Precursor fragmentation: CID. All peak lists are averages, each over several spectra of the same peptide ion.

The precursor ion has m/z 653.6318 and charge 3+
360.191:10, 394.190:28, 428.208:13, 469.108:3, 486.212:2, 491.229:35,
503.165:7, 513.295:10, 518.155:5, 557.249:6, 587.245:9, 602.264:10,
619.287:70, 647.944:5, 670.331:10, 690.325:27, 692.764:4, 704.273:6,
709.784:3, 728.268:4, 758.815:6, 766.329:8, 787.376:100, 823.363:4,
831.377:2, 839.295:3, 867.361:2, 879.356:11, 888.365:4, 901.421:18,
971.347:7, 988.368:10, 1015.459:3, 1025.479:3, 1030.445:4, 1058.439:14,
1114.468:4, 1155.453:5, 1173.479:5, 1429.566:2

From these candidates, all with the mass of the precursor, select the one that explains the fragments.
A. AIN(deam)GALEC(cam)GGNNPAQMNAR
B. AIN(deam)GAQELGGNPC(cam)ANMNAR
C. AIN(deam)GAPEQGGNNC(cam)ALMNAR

A
b and y ions matched in the spectrum: 13 for A, 4 for B and 4 for C.

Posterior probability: 0.99
Fragment ions: 360.191 (y3); 394.190 (y7^2+); 428.208 (b5); 491.229 (y4); 602.264 (y5-NH3); 619.287 (y5); 647.944 (prec-NH3^3+); 670.331 (b7); 690.325 (y6); 709.784 (y13^2+); 766.329 (y14^2+); 787.376 (y7); 879.356 (y17-NH3^2+); 901.421 (y8); 1015.459 (y9); 1030.445 (a11); 1058.439 (b11); 1155.453 (b12-NH3)